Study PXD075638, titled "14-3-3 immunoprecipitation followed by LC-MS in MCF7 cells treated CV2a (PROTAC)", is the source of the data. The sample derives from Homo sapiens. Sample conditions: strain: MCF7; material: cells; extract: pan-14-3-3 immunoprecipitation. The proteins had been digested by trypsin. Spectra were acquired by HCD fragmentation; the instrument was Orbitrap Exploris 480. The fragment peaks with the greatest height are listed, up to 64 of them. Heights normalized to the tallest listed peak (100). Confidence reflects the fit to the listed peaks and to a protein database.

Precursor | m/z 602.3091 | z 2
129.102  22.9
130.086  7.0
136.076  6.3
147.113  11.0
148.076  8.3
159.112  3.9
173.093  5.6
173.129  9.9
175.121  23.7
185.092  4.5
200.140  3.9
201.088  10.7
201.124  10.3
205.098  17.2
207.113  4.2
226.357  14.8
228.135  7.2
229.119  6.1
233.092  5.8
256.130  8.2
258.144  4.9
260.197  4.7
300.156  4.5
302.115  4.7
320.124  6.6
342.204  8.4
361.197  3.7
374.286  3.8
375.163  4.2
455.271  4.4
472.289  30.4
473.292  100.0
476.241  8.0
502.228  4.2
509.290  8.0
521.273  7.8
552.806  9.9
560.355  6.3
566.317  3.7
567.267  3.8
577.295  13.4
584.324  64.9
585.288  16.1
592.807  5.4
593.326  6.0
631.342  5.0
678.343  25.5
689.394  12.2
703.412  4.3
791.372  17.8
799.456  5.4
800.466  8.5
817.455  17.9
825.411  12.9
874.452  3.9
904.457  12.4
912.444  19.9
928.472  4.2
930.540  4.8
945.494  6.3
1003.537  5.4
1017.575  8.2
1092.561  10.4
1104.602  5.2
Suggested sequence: EAVIC[Carbamidomethyl]LQNEK [0.90]
Chemical formula: C50H86N14O18S | Theoretical neutral mass: 1202.5965 Da | Mass error: +5.9 ppm | Bond coverage: 5 of 9 | Protein: RB1-inducible coiled-coil protein 1 (RB1CC1, Q8TDY2) | Residues: 921-930 | Taxon: Homo sapiens
Fragment annotation: 129.10 (y1-H2O), 130.09 (y1-NH3), 147.11 (y1), 173.09 (a2), 201.09 (b2), 258.14 (y2-H2O), 300.16 (b3), 631.34 (y5), 791.37 (y6), 904.46 (y7)